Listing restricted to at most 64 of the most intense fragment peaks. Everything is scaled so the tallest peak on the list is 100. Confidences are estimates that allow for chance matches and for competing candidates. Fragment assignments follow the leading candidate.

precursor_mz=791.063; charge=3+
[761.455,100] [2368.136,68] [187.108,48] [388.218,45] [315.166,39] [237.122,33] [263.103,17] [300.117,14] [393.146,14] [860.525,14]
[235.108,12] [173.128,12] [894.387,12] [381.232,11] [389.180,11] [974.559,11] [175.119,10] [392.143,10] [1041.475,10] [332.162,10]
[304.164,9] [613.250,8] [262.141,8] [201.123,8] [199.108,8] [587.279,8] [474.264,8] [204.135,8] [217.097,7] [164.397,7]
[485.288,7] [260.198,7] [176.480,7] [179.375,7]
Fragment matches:
187.108: b2
260.198: y2
300.117: PDS internal
315.166: b3
332.162: PSF internal
381.232: y7^2+
389.180: PSFG internal
613.250: PDSPTD internal
761.455: y7
860.525: y8
974.559: y9
Match: SVQPDSPTDVNQENVPSFGILK (fairly high, 90%)
Modified residues: none | Theoretical neutral mass: 2370.1703 Da | Source protein: Tachykinin-3 (TAC3, Q9UHF0) | Position in protein: 94-115 | Order taken from the database: S1-V2, P4-E13, P16-I20, L21-K22

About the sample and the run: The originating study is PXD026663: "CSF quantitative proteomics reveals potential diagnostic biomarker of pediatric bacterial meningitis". Organism of origin: Homo sapiens. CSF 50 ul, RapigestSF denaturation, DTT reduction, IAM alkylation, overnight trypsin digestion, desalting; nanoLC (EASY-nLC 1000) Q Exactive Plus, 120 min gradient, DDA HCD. Digestion of the proteins employed trypsin. Fragment peaks have been charge-reduced to 1+ wherever their charge could be determined.